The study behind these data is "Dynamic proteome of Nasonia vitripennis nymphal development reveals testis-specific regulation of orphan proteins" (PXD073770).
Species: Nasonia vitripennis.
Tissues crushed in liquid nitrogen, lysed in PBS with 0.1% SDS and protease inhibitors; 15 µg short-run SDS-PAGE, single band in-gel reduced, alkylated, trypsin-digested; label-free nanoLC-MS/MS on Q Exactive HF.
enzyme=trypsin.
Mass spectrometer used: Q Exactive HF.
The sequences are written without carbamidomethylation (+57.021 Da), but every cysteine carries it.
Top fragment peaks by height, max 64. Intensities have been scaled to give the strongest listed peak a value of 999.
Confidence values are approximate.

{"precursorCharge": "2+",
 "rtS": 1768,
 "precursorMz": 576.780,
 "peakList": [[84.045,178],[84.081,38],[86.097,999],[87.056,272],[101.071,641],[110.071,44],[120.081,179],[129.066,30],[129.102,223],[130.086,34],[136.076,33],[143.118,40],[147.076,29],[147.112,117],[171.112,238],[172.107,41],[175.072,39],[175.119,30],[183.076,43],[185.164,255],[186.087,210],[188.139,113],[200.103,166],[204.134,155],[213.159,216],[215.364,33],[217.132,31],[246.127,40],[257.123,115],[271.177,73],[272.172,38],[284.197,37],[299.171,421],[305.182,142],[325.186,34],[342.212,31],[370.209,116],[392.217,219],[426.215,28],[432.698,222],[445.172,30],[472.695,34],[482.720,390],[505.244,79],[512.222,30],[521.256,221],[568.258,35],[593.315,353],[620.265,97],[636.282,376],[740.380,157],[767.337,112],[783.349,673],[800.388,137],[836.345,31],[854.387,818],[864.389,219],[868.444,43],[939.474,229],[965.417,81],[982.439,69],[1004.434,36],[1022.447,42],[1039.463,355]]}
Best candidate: LGQAFDESTGK (prob. 99%)
Modified residues: none | Molecular formula: C49H77N13O19 | Calculated mass: 1151.5459 Da | Explained intensity: 70% | Order not fixed by the main ion series: none
Peak assignments: 147.112 [y(1) +K] | 204.134 [y(2) +G] | 305.182 [y(3) +T] | 392.217 [y(4) +S] | 521.256 [y(5) +E] | 636.282 [y(6) +D] | 783.349 [y(7) +F] | 854.387 [y(8) +A] | 982.439 [y(9) +Q] | 1039.463 [y(10) +G] | 171.112 [b(2) +LG] | 299.171 [b(3) +Q] | 370.209 [b(4) +A] | 129.102 [y(1)-H2O] | 130.086 [y(1)-NH3] | 965.417 [y(9)-NH3] | 482.720 [y(9)-H2O++] | 1022.447 [y(10)-NH3] | 143.118 [a(2)] | 271.177 [a(3)] | 342.212 [a(4)] | 172.107 [int. QA-CO] | 186.087 [int. GQ] | 200.103 [int. QA] | 257.123 [int. GQA] | 84.045 [imm(E-H2O)] | 84.081 [imm(K-NH3)] | 86.097 [imm(L/I)] | 101.071 [imm(Q)] | 120.081 [imm(F)]
Probably co-isolated: IVAQFPSHPR [z=2] - 175.119 [y(1)] | 213.159 [b(2)] | 272.172 [y(2)] | 284.197 [b(3)] | 593.315 [y(5)] | 740.380 [y(6)] | 868.444 [y(7)] | 939.474 [y(8)]